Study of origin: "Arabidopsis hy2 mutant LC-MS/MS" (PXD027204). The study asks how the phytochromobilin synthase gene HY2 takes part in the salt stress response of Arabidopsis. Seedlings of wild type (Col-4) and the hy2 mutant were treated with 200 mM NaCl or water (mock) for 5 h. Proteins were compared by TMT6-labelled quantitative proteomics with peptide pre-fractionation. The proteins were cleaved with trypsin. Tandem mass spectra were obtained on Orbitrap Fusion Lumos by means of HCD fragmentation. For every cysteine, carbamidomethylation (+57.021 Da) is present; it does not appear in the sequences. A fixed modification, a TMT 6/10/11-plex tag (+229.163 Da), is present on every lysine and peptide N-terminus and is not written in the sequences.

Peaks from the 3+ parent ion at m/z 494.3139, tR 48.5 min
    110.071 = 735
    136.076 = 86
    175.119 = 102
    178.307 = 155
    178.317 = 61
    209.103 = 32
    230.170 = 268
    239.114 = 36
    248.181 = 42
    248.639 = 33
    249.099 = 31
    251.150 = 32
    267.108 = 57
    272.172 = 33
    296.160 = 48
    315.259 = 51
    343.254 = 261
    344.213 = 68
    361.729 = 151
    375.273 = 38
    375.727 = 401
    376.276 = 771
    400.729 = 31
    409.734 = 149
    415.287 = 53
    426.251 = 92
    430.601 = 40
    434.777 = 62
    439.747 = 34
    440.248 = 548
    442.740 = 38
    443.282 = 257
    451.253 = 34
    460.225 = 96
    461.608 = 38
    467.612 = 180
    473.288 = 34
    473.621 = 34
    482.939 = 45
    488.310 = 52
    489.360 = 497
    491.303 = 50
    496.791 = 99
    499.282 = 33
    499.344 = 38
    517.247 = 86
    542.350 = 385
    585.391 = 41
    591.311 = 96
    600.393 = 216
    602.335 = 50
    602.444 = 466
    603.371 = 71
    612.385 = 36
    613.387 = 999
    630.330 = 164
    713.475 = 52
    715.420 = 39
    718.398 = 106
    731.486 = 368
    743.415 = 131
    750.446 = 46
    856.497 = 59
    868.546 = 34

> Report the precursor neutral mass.
1479.920 Da, which is the difference m/z − 1.00728 multiplied by 3.

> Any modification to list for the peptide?
Nope.

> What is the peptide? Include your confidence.
NVVAHELIK
Confidence in the match: 0.99

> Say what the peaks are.
110.071	imm(H)
209.103	internal AH
230.170	cleaved tag
239.114	internal HE-CO
249.099	internal HE-H2O
267.108	internal HE
344.213	b1
375.727	b5^2
376.276	y1
415.287	a2
426.251	b2-NH3
434.777	y5^2
440.248	b6^2
443.282	b2
488.310	precursor-H2O^3
489.360	y2
496.791	b7^2
542.350	b3
585.391	a4
602.444	y3
613.387	b4
713.475	y4-H2O
731.486	y4
750.446	b5
868.546	y5